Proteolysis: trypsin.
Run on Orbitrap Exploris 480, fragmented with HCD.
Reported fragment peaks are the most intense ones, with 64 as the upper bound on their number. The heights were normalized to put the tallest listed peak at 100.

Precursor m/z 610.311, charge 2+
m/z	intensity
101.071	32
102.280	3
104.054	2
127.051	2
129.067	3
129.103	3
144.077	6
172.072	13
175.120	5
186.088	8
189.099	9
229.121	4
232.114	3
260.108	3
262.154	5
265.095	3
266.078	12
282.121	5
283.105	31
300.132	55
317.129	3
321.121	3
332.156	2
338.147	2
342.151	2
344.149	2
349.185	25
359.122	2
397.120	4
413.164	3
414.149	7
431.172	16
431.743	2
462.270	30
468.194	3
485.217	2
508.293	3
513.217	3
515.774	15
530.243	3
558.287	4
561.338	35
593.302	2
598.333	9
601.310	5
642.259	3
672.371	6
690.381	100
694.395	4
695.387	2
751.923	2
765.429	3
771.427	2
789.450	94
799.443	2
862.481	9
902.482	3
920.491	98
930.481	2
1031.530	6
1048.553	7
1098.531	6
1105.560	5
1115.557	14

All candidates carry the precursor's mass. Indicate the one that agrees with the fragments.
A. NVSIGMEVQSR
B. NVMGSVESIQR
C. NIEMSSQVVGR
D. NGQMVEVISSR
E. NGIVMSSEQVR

D
b and y ions matched to peaks: 3 for A, 2 for B, 2 for C, 13 for D and 4 for E.

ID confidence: 99%
Peak labels:
y6: 690.381
y8: 920.491
y7: 789.450
b3: 300.132
y5: 561.338
Q immonium: 101.071
b3-NH3: 283.105
y4: 462.270
y3: 349.185
b4: 431.172
y9-H2O++: 515.774
b2: 172.072
int(GQ): 186.088
b4-NH3: 414.149
y9: 1048.553
a2: 144.077
y6-H2O: 672.371
y9-NH3: 1031.530
b3-H2O: 282.121
y1: 175.120
precursor-H2O++: 601.310
y2: 262.154
int(VE): 229.121
b5-NH3: 513.217
int(GQM): 317.129
b6-NH3: 642.259
b5: 530.243
y8-H2O: 902.482
b4-H2O: 413.164
int(QM-CO): 232.114
int(QM): 260.108
y3-NH3: 332.156
M immonium: 104.054